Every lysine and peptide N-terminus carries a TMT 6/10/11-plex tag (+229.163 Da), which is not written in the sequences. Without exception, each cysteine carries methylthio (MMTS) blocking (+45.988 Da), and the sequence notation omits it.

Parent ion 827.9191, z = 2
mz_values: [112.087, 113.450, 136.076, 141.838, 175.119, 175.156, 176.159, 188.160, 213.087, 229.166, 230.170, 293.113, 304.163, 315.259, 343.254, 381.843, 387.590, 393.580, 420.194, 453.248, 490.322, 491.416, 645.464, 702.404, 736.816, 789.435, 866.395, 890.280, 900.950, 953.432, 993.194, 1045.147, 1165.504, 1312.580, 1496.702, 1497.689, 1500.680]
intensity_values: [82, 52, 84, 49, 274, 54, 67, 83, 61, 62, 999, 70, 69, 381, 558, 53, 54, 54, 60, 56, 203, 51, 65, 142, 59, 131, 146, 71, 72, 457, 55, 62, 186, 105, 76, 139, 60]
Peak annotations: 112.087 = imm(R-NH3), 136.076 = imm(Y), 175.119 = y1, 213.087 = int. PD, 230.170 = tag ion, 293.113 = int. YE, 304.163 = y2, 315.259 = a1, 343.254 = b1, 490.322 = b2, 702.404 = b4, 789.435 = b5, 866.395 = y8, 953.432 = y9, 1165.504 = y11, 1312.580 = y12
Shortlist: {"IFPDSPGGTSYER": 0.99}
Modified residues: only the fixed ones
Calculated mass: 1653.8201 Da
Mass error: +2.1 ppm
Intensity explained: 74%
Cleavages seen: 6 of 12
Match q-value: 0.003
Neutral mass: 1653.824 Da
Residues whose order the peaks leave open: P3-D4, P6-Y11

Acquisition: Sample: Oryctolagus cuniculus. Recorded for this sample: strain: New Zealand White; material: left ventricular myocardium; tmt channels: daunorubicin-treated and saline control, 3 animals each. Enzyme: trypsin. The peptide ions were fragmented by HCD; the mass spectrometer was Q Exactive.